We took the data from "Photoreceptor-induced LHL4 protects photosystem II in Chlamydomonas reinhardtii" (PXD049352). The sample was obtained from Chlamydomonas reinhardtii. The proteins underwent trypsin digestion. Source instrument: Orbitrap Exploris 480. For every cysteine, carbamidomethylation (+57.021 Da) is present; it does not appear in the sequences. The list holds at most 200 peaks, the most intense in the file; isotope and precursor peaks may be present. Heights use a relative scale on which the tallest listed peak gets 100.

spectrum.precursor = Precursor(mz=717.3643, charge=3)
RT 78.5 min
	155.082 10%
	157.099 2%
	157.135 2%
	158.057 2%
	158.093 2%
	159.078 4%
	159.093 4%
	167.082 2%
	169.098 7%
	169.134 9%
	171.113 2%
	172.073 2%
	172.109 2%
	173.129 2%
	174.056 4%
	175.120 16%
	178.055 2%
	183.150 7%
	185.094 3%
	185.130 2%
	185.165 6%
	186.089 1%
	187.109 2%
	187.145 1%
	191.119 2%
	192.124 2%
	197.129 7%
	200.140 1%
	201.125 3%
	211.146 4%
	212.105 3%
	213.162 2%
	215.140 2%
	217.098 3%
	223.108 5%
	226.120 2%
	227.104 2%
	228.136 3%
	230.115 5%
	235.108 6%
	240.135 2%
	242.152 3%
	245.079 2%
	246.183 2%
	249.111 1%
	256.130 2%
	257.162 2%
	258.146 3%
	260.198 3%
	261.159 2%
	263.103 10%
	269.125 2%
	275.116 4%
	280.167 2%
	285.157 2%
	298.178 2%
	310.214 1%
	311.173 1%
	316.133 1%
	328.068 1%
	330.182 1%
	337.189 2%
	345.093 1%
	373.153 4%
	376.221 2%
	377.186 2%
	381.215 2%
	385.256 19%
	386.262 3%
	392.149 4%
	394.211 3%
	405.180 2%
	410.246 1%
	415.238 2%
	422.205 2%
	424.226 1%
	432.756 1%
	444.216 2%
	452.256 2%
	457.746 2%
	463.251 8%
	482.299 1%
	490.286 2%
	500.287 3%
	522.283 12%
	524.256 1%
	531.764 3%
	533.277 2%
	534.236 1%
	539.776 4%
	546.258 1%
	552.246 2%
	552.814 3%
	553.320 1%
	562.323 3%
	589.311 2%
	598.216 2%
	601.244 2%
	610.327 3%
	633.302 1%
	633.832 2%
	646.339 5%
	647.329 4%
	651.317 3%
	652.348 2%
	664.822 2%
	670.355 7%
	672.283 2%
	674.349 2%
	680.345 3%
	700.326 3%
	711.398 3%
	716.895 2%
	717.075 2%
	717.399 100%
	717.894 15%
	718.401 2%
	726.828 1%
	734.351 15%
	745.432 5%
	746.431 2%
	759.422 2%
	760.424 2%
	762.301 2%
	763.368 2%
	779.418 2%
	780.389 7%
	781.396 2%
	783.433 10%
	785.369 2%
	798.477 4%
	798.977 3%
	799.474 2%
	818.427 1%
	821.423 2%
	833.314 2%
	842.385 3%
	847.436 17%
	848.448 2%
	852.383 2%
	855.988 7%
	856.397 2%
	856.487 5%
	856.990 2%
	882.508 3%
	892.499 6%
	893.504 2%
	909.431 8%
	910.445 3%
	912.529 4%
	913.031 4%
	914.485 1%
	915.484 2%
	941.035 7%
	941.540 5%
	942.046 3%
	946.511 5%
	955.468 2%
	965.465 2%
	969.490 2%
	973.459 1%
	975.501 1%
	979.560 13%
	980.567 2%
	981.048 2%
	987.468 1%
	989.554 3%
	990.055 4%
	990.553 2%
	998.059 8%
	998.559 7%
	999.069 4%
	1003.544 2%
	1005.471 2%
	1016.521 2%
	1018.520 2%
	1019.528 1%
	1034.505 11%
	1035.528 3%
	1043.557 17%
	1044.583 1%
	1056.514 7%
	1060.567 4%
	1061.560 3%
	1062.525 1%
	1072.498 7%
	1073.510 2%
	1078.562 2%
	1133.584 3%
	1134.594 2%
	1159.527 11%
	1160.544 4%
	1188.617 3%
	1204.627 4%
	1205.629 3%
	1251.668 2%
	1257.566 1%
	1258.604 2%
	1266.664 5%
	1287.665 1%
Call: VLKPGSYFVSYEW[Dioxidation]VSTQK
Assignment confidence: high, 90%
Lower-ranked matches: none
Modifications: dioxidation on W13 | Molecular formula: C101H148N22O30 | Precursor error: -1.0 ppm | Explained intensity: 12% | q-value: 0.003 | Measured neutral mass: 2149.071 Da
Annotation:
1159.53  y9
909.43  y7
463.25  y4
780.39  y6
1072.50  y8
892.50  b8
185.17  a2
745.43  b7
211.15  b4-NH3++
159.09  imm. W
258.15  y2-NH3
562.32  y5
893.50  b8 isotope
257.16  y2-H2O
1258.60  y10
781.40  y6 isotope
213.16  b2
763.37  y6-NH3
376.22  y3
746.43  b7 isotope
1073.51  y8 isotope
969.49  y16++